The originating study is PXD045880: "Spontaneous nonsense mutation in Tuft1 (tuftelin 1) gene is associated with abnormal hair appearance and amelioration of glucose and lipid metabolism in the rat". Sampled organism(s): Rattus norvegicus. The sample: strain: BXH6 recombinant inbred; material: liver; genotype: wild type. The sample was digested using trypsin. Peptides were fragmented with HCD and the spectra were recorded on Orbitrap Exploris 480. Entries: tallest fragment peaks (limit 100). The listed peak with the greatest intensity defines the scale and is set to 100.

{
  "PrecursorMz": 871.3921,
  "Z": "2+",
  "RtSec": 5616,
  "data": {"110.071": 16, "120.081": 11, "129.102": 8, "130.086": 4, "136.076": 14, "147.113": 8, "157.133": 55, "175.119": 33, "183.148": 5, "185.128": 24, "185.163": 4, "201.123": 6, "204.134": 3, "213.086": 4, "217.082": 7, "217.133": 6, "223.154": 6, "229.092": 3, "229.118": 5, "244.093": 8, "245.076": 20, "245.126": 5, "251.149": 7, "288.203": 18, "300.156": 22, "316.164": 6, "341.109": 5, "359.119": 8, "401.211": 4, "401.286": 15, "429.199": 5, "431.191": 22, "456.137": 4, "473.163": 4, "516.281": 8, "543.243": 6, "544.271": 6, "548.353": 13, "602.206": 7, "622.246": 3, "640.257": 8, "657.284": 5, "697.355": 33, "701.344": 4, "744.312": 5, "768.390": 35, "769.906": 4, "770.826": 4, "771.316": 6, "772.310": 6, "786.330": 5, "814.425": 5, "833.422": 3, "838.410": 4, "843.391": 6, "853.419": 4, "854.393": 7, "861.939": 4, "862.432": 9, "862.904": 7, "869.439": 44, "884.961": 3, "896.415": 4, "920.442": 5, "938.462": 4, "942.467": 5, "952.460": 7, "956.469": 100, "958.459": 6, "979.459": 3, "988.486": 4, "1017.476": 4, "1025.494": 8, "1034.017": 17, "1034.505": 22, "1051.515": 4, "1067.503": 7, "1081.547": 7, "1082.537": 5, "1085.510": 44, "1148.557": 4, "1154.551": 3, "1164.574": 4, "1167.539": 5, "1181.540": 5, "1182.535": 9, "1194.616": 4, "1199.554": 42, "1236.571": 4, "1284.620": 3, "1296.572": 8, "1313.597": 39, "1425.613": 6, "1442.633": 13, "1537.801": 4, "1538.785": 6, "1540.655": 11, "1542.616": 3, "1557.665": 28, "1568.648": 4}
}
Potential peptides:
1) AIDENNESTAC[Methylthio]FLIR (prob. 0.90)
Theoretical neutral mass: 1740.7811 Da
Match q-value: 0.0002
Fragment matches: 175.119 = y1 | 288.203 = y2 | 401.286 = y3 | 548.353 = y4 | 697.355 = y5 | 768.390 = y6 | 869.439 = y7 | 956.469 = y8 | 1085.510 = y9 | 1199.554 = y10 | 1313.597 = y11 | 1442.633 = y12 | 1557.665 = y13 | 185.128 = b2 | 300.156 = b3 | 429.199 = b4 | 543.243 = b5 | 657.284 = b6 | 786.330 = b7 | 938.462 = y8-H2O | 1067.503 = y9-H2O | 1181.540 = y10-H2O | 1182.535 = y10-NH3 | 1296.572 = y11-NH3 | 1425.613 = y12-NH3 | 770.826 = y13-NH3++ | 640.257 = b6-NH3 | 157.133 = a2 | 201.123 = internal ID-CO | 217.082 = internal ES | 229.092 = internal NN | 229.118 = internal ID | 244.093 = internal EN | 245.076 = internal DE | 341.109 = internal DEN-H2O | 359.119 = internal DEN | 473.163 = internal DENN | 120.081 = F immonium